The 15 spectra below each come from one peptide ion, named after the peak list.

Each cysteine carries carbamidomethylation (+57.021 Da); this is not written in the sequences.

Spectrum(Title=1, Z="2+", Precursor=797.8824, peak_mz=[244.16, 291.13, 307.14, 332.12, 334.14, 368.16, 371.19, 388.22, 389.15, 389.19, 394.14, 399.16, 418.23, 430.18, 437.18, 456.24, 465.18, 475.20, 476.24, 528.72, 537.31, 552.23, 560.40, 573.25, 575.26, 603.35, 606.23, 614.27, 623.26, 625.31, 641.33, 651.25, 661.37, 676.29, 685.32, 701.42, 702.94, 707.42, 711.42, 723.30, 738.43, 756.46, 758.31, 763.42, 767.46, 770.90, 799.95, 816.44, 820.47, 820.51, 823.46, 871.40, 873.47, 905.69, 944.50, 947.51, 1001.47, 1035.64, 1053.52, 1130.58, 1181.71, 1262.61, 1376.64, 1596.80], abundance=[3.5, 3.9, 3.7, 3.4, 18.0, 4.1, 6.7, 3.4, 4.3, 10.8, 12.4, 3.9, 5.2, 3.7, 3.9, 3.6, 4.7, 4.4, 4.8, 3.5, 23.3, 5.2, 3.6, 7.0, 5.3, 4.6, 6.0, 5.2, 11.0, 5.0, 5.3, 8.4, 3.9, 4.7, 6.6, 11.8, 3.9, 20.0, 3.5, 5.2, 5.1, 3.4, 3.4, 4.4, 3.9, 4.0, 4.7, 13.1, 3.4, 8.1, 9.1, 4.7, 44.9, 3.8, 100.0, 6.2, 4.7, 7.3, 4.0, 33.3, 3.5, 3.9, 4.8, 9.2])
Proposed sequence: AFDMWAGDVNDLLK
Certainty: 99%
Peak identities:
| m/z | ion |
|---|---|
| 334.14 | b3 |
| 394.14 | int. FDM |
| 437.18 | a4 |
| 456.24 | int. NDLL |
| 465.18 | b4 |
| 623.26 | a5 |
| 651.25 | b5 |
| 701.42 | y6 |
| 816.44 | y7 |
| 873.47 | y8 |
| 944.50 | y9 |
| 1130.58 | y10 |
| 1376.64 | y12 |

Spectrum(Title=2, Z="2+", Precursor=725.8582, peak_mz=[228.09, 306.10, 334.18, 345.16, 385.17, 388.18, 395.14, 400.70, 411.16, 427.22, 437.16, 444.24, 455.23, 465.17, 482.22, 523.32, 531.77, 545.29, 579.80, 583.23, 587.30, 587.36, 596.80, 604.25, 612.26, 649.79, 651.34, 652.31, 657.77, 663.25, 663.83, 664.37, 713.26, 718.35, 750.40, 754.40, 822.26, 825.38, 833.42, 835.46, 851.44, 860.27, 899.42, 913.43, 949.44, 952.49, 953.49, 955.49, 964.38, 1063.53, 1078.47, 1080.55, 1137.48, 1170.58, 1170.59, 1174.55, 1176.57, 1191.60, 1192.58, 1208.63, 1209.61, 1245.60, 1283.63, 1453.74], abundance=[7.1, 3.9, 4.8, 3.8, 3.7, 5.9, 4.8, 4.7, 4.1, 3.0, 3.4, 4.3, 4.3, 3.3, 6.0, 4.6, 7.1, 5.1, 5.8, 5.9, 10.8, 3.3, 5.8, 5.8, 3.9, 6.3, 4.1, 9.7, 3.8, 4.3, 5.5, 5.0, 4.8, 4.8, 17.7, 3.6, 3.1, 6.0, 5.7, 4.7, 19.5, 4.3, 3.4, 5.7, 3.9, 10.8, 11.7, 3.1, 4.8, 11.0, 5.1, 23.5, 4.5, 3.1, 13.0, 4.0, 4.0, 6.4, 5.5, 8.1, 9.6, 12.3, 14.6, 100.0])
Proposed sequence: GGGAQQTTSTSSQLK
Certainty: 90%
Peak identities:
| m/z | ion |
|---|---|
| 531.77 | y10-H2O 2+ |
| 545.29 | y5-NH3 |
| 750.40 | y7 |
| 851.44 | y8 |
| 952.49 | y9 |
| 953.49 | y9 13C |
| 1063.53 | y10-NH3 |
| 1080.55 | y10 |

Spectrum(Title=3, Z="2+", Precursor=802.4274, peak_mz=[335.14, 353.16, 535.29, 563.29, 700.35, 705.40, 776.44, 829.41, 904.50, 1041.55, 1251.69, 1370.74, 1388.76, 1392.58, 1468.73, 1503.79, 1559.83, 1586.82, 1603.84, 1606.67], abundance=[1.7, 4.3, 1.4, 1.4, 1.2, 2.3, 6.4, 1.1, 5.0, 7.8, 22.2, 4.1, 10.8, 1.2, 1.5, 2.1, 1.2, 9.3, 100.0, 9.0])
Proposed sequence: TNHPLHQAFLQAAR
Certainty: 90%
Peak identities:
| m/z | ion |
|---|---|
| 335.14 | b3-H2O |
| 353.16 | b3 |
| 535.29 | a5 |
| 563.29 | b5 |
| 700.35 | b6 |
| 705.40 | y6 |
| 776.44 | y7 |
| 904.50 | y8 |
| 1041.55 | y9 |
| 1251.69 | y11 |
| 1388.76 | y12 |
| 1603.84 | p |

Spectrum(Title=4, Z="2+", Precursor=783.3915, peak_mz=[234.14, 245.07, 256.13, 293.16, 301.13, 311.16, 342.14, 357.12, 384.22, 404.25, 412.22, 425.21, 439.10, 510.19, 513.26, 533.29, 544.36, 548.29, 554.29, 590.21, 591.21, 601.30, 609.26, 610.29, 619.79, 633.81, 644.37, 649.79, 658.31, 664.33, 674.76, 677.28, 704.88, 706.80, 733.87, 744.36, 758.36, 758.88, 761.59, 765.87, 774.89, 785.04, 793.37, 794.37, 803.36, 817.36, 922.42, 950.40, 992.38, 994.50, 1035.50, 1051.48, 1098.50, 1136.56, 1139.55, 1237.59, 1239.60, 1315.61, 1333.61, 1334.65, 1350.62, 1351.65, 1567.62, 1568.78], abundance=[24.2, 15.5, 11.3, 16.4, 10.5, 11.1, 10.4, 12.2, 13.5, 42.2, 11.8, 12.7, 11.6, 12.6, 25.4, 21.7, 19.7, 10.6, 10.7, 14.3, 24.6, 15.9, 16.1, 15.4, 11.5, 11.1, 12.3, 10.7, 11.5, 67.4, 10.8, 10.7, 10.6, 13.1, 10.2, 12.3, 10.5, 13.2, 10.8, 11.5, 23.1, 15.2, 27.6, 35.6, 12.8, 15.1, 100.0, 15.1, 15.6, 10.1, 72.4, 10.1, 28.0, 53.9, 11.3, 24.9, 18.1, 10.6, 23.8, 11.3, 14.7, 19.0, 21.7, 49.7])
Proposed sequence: TLNTTIEEMEAVSK
Certainty: 99%
Peak identities:
| m/z | ion |
|---|---|
| 234.14 | y2 |
| 404.25 | y4 |
| 412.22 | b4-H2O |
| 513.26 | b5-H2O |
| 533.29 | y5 |
| 610.29 | y11-H2O 2+ |
| 644.37 | b6 |
| 664.33 | y6 |
| 774.89 | p-NH3 2+ |
| 793.37 | y7 |
| 922.42 | y8 |
| 1035.50 | y9 |
| 1136.56 | y10 |
| 1237.59 | y11 |
| 1315.61 | b12-NH3 |
| 1333.61 | y12-H2O |
| 1351.65 | y12 |

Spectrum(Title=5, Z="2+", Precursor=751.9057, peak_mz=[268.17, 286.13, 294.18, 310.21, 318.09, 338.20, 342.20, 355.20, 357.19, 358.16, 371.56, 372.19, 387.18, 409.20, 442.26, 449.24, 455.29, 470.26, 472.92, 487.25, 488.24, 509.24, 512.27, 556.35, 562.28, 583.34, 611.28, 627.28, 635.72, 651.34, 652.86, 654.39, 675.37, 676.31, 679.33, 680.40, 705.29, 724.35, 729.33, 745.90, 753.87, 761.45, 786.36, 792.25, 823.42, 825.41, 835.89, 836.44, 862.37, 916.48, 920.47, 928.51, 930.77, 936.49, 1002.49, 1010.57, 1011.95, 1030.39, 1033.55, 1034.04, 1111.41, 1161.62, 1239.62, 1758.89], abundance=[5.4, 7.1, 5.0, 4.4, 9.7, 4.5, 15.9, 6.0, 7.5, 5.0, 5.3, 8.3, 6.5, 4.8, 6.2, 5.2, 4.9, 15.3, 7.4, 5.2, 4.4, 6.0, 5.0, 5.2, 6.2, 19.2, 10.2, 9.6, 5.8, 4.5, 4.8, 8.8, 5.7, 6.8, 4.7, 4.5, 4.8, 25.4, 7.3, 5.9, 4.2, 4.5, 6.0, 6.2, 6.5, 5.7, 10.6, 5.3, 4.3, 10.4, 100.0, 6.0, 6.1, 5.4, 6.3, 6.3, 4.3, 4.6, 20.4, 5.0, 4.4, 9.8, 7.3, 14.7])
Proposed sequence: LDIQLPVISDDFK
Certainty: 99%
Peak identities:
| m/z | ion |
|---|---|
| 294.18 | y2 |
| 342.20 | b3 |
| 409.20 | y3 |
| 442.26 | a4 |
| 470.26 | b4 |
| 512.27 | int. PVISD |
| 583.34 | b5 |
| 611.28 | y5 |
| 680.40 | b6 |
| 724.35 | y6 |
| 761.45 | b7-H2O |
| 823.42 | y7 |
| 920.47 | y8 |
| 1033.55 | y9 |
| 1161.62 | y10 |

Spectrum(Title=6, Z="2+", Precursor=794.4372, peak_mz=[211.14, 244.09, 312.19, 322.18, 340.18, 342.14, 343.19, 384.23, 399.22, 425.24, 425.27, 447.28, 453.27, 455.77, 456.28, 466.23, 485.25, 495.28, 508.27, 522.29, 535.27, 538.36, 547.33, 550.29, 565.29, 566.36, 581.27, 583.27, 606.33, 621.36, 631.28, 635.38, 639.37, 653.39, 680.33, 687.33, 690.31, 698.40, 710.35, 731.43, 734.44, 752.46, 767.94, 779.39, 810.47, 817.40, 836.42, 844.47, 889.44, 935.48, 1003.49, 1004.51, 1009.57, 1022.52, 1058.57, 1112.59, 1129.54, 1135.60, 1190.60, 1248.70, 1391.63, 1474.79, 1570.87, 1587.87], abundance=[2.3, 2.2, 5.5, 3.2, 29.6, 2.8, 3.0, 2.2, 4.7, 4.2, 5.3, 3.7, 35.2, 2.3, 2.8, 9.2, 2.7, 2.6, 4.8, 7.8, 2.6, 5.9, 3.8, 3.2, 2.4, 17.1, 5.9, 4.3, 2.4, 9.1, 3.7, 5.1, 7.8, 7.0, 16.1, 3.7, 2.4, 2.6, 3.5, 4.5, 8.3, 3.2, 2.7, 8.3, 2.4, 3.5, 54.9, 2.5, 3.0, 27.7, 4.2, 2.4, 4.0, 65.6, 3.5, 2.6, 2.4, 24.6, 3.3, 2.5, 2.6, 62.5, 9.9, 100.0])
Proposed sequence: IPELLSVGVVDSMTK
Certainty: 99%
Peak identities:
| m/z | ion |
|---|---|
| 211.14 | b2 |
| 312.19 | a3 |
| 322.18 | b3-H2O |
| 340.18 | b3 |
| 453.27 | b4 |
| 466.23 | y4 |
| 538.36 | a5 |
| 566.36 | b5 |
| 635.38 | b6-H2O |
| 639.37 | int. PELLSV |
| 653.39 | b6 |
| 680.33 | y6 |
| 734.44 | b7-H2O |
| 752.46 | b7 |
| 779.39 | y7 |
| 836.42 | y8 |
| 935.48 | y9 |
| 1004.51 | y10-H2O |
| 1022.52 | y10 |
| 1135.60 | y11 |
| 1248.70 | y12 |
| 1474.79 | y14 |
| 1587.87 | p |

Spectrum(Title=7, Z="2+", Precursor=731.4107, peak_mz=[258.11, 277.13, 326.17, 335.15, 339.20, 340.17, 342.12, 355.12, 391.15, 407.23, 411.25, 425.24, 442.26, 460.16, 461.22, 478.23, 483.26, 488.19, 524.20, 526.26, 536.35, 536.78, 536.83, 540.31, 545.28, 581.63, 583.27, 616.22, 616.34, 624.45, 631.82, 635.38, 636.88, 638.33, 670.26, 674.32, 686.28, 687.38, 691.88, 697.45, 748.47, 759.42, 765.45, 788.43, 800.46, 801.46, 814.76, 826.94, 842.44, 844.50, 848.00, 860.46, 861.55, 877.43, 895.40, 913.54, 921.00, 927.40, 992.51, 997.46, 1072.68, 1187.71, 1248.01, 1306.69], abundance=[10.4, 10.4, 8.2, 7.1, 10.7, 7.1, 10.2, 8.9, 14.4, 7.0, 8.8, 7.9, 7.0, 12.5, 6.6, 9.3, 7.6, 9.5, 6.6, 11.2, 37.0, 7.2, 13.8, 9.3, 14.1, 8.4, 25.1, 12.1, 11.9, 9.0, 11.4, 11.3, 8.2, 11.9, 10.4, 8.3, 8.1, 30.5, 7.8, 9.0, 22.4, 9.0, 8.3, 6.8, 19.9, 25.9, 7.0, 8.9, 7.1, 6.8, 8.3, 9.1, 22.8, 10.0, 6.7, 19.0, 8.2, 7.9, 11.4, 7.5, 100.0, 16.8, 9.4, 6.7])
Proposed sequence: SSTDPIIFLLLDK
Certainty: 90%
Peak identities:
| m/z | ion |
|---|---|
| 258.11 | b3-H2O |
| 391.15 | b4 |
| 488.19 | b5 |
| 536.35 | y9 2+ |
| 583.27 | b6-H2O |
| 635.38 | y11-H2O 2+ |
| 748.47 | y6 |
| 861.55 | y7 |

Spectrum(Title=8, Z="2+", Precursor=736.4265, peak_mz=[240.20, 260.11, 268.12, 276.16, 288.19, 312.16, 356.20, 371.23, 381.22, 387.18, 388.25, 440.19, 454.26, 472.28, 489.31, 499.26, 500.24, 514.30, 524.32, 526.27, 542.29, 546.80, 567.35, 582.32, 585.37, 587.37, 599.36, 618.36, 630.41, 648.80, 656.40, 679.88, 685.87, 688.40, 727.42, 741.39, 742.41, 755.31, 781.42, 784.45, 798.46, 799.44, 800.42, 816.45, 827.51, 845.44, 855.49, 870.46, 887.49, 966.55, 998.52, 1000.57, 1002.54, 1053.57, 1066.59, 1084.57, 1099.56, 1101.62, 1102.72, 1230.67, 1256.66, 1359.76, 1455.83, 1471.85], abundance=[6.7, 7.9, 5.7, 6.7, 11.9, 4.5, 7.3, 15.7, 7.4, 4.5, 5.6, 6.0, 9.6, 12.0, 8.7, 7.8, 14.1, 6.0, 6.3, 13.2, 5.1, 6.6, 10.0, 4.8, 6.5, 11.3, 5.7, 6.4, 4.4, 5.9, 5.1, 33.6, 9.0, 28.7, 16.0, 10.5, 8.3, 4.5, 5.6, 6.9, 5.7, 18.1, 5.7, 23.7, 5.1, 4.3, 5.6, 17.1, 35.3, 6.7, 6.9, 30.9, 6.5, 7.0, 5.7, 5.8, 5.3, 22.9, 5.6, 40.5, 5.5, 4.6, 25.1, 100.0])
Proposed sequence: LKETLAQAQTQLK
Certainty: 99%
Peak identities:
| m/z | ion |
|---|---|
| 371.23 | b3 |
| 388.25 | y3 |
| 454.26 | b4-H2O |
| 472.28 | b4 |
| 489.31 | y4 |
| 567.35 | b5-H2O |
| 585.37 | b5 |
| 599.36 | y5-H2O |
| 656.40 | b6 |
| 679.88 | y12 2+ |
| 688.40 | y6 |
| 727.42 | p-H2O 2+ |
| 784.45 | b7 |
| 799.44 | y7-NH3 |
| 816.45 | y7 |
| 855.49 | b8 |
| 870.46 | y8-NH3 |
| 887.49 | y8 |
| 1000.57 | y9 |
| 1066.59 | b10-H2O |
| 1101.62 | y10 |
| 1230.67 | y11 |
| 1471.85 | p |

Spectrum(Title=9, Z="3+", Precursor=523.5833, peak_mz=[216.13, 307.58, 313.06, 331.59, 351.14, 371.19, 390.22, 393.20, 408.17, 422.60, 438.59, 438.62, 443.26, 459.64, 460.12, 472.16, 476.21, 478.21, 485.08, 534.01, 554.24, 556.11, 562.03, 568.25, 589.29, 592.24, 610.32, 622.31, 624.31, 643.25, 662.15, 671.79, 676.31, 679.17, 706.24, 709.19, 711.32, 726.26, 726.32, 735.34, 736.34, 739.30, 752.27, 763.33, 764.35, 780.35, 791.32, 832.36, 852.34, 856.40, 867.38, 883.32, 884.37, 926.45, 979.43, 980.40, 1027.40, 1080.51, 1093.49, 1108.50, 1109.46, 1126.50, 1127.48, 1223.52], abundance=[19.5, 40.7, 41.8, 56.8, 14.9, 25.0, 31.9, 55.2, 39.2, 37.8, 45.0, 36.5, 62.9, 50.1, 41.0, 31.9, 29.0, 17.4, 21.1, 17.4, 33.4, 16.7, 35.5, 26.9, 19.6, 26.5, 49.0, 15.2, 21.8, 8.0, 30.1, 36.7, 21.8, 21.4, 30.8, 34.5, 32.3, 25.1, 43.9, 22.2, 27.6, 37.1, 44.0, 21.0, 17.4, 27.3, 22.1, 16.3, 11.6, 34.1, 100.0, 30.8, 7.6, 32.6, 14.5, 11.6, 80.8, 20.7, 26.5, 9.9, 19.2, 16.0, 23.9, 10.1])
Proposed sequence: VTNKVCCTSKDEK
Certainty: 90%
Peak identities:
| m/z | ion |
|---|---|
| 443.26 | b4 |
| 589.29 | y5-NH3 |
| 676.31 | y11-NH3 2+ |
| 726.32 | y12-H2O 2+ |
| 735.34 | y12 2+ |
| 867.38 | y7 |
| 1027.40 | y8 |
| 1108.50 | y9-H2O |
| 1109.46 | y9-NH3 |
| 1126.50 | y9 |

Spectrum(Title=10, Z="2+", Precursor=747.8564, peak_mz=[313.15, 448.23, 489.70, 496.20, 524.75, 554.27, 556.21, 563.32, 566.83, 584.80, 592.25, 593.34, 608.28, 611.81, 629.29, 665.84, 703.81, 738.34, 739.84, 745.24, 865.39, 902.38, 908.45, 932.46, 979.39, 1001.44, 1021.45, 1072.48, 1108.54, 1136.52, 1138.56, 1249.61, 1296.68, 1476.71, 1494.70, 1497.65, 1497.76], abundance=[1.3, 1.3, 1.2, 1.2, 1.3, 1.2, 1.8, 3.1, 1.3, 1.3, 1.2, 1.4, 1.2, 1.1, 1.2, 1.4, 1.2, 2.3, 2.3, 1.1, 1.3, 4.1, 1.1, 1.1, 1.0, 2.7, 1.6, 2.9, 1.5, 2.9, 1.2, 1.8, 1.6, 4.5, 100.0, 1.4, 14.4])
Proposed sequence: CLRDNAGDVAFTR
Certainty: 90%
Peak identities:
| m/z | ion |
|---|---|
| 524.75 | y10-NH3 2+ |
| 593.34 | y5 |
| 902.38 | b8 |
| 932.46 | y9-H2O |
| 1001.44 | b9 |
| 1072.48 | b10 |
| 1494.70 | p |

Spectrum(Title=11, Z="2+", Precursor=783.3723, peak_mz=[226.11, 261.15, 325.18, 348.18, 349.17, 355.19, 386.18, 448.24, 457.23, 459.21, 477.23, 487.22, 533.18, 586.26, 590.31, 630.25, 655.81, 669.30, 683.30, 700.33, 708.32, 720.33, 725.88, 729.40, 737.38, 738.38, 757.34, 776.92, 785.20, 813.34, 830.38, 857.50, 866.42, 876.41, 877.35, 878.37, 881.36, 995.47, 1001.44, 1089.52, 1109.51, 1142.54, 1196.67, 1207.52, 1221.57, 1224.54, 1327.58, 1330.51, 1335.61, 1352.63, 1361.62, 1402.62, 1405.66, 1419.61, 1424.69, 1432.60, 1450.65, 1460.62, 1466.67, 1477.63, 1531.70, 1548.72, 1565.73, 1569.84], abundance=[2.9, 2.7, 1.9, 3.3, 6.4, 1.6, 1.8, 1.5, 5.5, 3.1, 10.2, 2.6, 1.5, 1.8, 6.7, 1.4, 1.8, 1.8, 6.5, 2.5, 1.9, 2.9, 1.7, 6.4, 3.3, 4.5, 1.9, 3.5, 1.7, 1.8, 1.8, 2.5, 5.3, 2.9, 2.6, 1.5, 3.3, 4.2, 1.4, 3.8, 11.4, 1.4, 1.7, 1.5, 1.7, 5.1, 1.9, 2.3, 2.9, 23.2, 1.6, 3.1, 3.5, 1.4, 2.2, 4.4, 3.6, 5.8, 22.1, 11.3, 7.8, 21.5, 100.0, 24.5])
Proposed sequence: VNKDNEEFLESNK
Certainty: 99%
Peak identities:
| m/z | ion |
|---|---|
| 325.18 | b3-NH3 |
| 348.18 | y3 |
| 457.23 | b4 |
| 459.21 | y4-H2O |
| 477.23 | y4 |
| 590.31 | y5 |
| 683.30 | b6-NH3 |
| 700.33 | b6 |
| 737.38 | y6 |
| 866.42 | y7 |
| 995.47 | y8 |
| 1089.52 | b9 |
| 1109.51 | y9 |
| 1207.52 | y10-NH3 |
| 1224.54 | y10 |
| 1335.61 | y11-NH3 |
| 1352.63 | y11 |
| 1402.62 | b12-NH3 |
| 1419.61 | b12 |
| 1466.67 | y12 |
| 1565.73 | p |

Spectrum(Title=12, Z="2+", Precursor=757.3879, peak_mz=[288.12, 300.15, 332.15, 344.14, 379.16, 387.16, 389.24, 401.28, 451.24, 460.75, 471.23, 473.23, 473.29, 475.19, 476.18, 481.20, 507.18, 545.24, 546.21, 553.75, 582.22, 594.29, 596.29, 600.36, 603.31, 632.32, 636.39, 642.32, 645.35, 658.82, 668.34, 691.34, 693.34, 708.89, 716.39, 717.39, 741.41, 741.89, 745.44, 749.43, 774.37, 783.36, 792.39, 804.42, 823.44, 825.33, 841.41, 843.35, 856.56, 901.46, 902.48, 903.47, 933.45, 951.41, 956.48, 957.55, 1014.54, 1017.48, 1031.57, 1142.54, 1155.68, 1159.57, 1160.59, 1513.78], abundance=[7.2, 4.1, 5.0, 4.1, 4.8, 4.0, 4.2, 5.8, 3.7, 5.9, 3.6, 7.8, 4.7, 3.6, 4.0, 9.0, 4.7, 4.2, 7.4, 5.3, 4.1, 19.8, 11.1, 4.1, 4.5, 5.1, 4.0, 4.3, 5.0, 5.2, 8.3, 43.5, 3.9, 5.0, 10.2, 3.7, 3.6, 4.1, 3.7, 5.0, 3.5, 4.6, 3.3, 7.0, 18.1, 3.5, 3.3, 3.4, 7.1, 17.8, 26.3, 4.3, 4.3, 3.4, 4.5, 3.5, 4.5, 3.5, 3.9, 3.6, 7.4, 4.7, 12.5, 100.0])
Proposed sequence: [Gln->pyro-Glu]-QLEMKPLPISCSK
Certainty: 90%
Peak identities:
| m/z | ion |
|---|---|
| 451.24 | y8 2+ |
| 460.75 | b8 2+ |
| 481.20 | y4 |
| 545.24 | int. PISCS |
| 594.29 | y5 |
| 632.32 | b11-NH3 2+ |
| 668.34 | int. PLPISC |
| 691.34 | y6 |
| 823.44 | b7 |
| 902.48 | b8-H2O |
| 903.47 | b8-NH3 |
| 1513.78 | p |

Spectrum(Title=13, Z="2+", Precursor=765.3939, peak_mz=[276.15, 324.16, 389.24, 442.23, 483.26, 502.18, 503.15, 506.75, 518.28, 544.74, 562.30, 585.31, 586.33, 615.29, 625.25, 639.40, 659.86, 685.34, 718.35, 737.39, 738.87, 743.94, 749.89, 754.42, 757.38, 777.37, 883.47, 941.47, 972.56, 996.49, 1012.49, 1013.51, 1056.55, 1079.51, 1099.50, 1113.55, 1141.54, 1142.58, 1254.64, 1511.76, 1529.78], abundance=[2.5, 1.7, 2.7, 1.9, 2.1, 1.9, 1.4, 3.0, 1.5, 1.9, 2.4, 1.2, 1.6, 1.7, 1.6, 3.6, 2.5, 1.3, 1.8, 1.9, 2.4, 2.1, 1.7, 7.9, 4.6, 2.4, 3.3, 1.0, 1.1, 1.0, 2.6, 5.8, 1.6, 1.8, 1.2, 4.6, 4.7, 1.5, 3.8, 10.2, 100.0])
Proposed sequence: RIQLQDEEELEK
Certainty: 99%
Peak identities:
| m/z | ion |
|---|---|
| 276.15 | y2 |
| 389.24 | y3 |
| 442.23 | b7 2+ |
| 506.75 | b8 2+ |
| 518.28 | y4 |
| 639.40 | b5 |
| 737.39 | b6-NH3 |
| 754.42 | b6 |
| 883.47 | b7 |
| 1012.49 | b8 |
| 1113.55 | a9 |
| 1141.54 | b9 |
| 1254.64 | b10 |
| 1529.78 | p |

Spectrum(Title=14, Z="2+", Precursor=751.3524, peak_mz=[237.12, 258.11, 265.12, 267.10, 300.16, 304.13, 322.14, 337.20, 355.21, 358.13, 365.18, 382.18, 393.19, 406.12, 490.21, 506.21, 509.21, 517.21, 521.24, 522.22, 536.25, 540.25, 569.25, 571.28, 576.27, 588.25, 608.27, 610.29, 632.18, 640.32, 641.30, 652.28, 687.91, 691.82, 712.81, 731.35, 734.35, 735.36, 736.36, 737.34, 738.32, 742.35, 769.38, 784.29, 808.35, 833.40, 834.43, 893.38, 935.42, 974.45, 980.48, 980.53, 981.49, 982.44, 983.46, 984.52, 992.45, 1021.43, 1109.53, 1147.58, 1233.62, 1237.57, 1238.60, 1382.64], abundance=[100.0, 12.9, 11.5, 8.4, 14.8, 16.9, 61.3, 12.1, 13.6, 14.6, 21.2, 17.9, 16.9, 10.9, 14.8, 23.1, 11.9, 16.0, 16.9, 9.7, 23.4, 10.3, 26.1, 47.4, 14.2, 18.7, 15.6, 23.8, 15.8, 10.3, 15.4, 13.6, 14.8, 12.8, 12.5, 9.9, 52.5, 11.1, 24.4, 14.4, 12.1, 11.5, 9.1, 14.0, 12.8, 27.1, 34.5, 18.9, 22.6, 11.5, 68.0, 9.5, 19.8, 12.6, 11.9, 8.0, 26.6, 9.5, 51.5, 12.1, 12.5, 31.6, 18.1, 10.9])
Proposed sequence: TYGAEFVYSEHAK
Certainty: 99%
Peak identities:
| m/z | ion |
|---|---|
| 237.12 | a2 |
| 258.11 | int. GAE |
| 265.12 | b2 |
| 304.13 | b3-H2O |
| 322.14 | b3 |
| 337.20 | y3-H2O |
| 355.21 | y3 |
| 522.22 | b5 |
| 571.28 | y5 |
| 610.29 | y11-H2O 2+ |
| 691.82 | y12-H2O 2+ |
| 734.35 | y6 |
| 742.35 | p-H2O 2+ |
| 833.40 | y7 |
| 980.48 | y8 |
| 1109.53 | y9 |
| 1237.57 | y11 |
| 1382.64 | y12-H2O |

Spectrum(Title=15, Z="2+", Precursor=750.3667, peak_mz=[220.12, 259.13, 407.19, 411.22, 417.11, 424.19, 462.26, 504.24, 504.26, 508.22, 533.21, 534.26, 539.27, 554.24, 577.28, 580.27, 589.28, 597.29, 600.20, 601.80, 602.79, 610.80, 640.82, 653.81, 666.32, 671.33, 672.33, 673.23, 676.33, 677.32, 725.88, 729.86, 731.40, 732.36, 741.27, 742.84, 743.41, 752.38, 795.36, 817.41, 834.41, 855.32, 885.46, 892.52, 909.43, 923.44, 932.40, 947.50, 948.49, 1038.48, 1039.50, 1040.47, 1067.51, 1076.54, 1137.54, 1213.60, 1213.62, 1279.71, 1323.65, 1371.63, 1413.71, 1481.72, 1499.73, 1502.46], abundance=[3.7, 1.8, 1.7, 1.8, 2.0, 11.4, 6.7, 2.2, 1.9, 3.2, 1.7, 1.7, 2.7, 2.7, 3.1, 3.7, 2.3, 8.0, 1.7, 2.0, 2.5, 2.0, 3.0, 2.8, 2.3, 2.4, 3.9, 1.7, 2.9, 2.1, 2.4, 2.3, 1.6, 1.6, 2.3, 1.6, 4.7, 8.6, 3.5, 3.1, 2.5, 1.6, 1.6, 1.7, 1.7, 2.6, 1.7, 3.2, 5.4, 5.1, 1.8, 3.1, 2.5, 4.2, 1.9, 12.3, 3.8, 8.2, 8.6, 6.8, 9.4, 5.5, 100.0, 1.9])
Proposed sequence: SAQHELEKDLSDK
Certainty: 99%
Peak identities:
| m/z | ion |
|---|---|
| 424.19 | b4 |
| 462.26 | y4 |
| 577.28 | y5 |
| 610.80 | b11-H2O 2+ |
| 666.32 | b6 |
| 671.33 | y11 2+ |
| 677.32 | b12 2+ |
| 795.36 | b7 |
| 817.41 | y7-NH3 |
| 834.41 | y7 |
| 923.44 | b8 |
| 947.50 | y8 |
| 1038.48 | b9 |
| 1076.54 | y9 |
| 1213.60 | y10 |
| 1323.65 | y11-H2O |
| 1499.73 | p |

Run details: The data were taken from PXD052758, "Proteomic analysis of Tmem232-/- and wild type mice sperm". The sample was sourced from Mus musculus. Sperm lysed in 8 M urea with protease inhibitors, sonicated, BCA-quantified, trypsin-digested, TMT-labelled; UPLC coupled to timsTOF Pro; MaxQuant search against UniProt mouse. The enzyme used for digestion was trypsin. Mass spectrometer used: timsTOF Pro. The peak lists were processed by MaxQuant, which moves fragments of known charge to their 1+ m/z.